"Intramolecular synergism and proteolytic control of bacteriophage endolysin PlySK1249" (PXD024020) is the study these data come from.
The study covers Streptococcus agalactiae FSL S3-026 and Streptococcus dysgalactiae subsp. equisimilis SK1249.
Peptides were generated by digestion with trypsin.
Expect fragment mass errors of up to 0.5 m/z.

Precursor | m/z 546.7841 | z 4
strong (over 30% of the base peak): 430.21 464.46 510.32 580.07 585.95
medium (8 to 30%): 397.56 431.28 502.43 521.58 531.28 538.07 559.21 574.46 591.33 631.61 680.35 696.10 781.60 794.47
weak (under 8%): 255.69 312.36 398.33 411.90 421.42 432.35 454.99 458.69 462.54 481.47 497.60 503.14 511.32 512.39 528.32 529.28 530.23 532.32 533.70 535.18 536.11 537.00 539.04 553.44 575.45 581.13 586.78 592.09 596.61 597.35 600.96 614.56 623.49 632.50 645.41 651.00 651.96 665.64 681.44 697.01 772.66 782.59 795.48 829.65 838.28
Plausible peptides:
  GKEDPHAWLNLENGIIYSK	99%
Modified residues: none
Calculated mass: 2183.1011 Da
Mass error: +2.8 ppm
Explained intensity: 48%
Bonds covered: 6 of 18
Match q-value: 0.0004
Neutral mass: 2183.107 Da
Residues the ladder does not order: G1-D4, P5-L11, I16-K19
Fragment annotation: 430.21 (b4); 431.28 (b4 M+1); 464.46 (b12+++); 502.43 (b13+++); 510.32 (y4); 511.32 (y4 M+1); 521.58 (b14+++); 559.21 (b15+++); 585.95 (y15+++); 631.61 (b11++); 680.35 (y6); 681.44 (y6 M+1); 696.10 (b12++); 781.60 (b14++); 794.47 (y7); 795.48 (y7 M+1)